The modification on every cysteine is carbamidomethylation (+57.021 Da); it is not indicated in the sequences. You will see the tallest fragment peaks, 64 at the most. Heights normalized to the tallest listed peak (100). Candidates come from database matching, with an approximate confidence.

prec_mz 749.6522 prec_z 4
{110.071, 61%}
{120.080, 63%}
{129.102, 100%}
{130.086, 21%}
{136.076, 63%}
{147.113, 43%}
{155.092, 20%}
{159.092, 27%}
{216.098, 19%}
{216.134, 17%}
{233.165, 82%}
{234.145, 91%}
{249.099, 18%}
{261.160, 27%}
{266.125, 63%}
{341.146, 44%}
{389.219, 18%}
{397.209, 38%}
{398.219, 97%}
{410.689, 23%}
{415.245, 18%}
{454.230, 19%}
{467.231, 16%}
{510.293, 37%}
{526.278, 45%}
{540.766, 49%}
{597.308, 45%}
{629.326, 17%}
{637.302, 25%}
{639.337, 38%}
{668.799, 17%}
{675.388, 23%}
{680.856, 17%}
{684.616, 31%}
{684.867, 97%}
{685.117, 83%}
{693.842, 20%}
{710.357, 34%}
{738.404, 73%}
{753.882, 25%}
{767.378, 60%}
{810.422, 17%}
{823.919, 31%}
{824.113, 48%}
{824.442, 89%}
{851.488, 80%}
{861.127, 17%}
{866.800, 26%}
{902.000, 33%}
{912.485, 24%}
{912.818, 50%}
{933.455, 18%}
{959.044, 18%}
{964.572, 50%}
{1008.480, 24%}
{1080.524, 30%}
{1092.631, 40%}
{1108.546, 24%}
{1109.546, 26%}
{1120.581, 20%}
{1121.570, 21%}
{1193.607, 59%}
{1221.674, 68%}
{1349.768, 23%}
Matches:
* FLHQPDRADIPENIKEQLIVELYSK	99%
Mods: none | Precursor mass error: -0.6 ppm | Explained intensity: 82% | Organism: Prevotella intermedia | Neutral mass: 2994.580 Da | Stretches of unproven order: F1-L2, P5-D9, P11-E12
Assignments: immonium H 110.07; immonium F 120.08; y1-H2O+ 129.10; y1-NH3+ 130.09; immonium Y 136.08; y1+ 147.11; y2-H2O+ 216.13; a2+ 233.17; y2+ 234.15; b2+ 261.16; HQ internal 266.13; QPD internal 341.15; y3+ 397.21; b3+ 398.22; IPEN internal 454.23; y4+ 510.29; b4+ 526.28; b9++ 540.77; b10++ 597.31; y5+ 639.34; y11++ 675.39; y23++++ 684.62; y23++++ 13C 684.87; y23++++ 13C2 685.12; b12++ 710.36; y6+ 738.40; b13++ 767.38; b14++ 823.92; y21+++ 824.11; y21+++ 13C 824.44; y7+ 851.49; y22+++ 866.80; y15++ 902.00; y23+++ 912.49; y23+++ 13C 912.82; y8+ 964.57; b9+ 1080.52; y9+ 1092.63; b10+ 1193.61; y10+ 1221.67; y11+ 1349.77

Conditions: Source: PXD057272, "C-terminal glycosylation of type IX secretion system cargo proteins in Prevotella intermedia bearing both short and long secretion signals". The sample material stems from Prevotella intermedia ATCC 25611 = DSM 20706. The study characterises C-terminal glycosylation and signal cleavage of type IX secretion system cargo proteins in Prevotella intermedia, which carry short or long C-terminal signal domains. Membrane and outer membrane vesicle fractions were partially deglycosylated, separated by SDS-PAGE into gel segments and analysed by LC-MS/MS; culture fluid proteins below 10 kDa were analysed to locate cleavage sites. Sample conditions: strain: ATCC 25611; medium: brain-heart infusion and tryptic soy broth with hemin, vitamin K and cysteine; time: 24 h growth. Protein cleavage by trypsin. These spectra were measured on Orbitrap Fusion Lumos.